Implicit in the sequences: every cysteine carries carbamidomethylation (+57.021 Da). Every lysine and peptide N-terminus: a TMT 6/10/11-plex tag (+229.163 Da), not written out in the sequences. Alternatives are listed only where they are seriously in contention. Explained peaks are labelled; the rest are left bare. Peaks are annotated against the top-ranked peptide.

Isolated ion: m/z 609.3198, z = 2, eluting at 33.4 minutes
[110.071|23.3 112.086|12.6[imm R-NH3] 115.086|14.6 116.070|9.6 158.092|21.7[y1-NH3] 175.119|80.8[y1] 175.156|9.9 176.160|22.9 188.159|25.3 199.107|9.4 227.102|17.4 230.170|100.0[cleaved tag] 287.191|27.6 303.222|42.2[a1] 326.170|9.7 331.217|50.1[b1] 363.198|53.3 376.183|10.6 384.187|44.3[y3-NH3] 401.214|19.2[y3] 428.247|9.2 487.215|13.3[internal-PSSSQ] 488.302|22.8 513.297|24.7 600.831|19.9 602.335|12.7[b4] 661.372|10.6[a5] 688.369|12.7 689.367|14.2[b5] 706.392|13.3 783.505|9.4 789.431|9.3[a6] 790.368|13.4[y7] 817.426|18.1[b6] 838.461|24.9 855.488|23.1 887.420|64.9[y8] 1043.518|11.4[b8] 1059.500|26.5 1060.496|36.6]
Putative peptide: TPSSSQPER
Certainty: 0.99
Calculated monoisotopic mass: 1216.6251 Da | Precursor error: -0.0 ppm | Matched intensity: 54% | Bond coverage: 6 of 8 | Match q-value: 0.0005 | Species: Homo sapiens

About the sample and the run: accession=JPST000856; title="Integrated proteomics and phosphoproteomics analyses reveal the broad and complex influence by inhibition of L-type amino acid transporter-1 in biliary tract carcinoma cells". Sample organism: Homo sapiens. Cells treated with JPH203 for 1 day; proteins digested, TMT-labelled, phosphopeptides enriched by immobilized metal affinity chromatography (IMAC) or whole proteome analysed; fractionated; LC-MS/MS on Q Exactive with MS2-based TMT quantitation. The sample: strain: KKU-100; material: biliary tract cancer cells; extract: whole proteome. Enzymatic digestion was performed using trypsin. The instrument used was Q Exactive.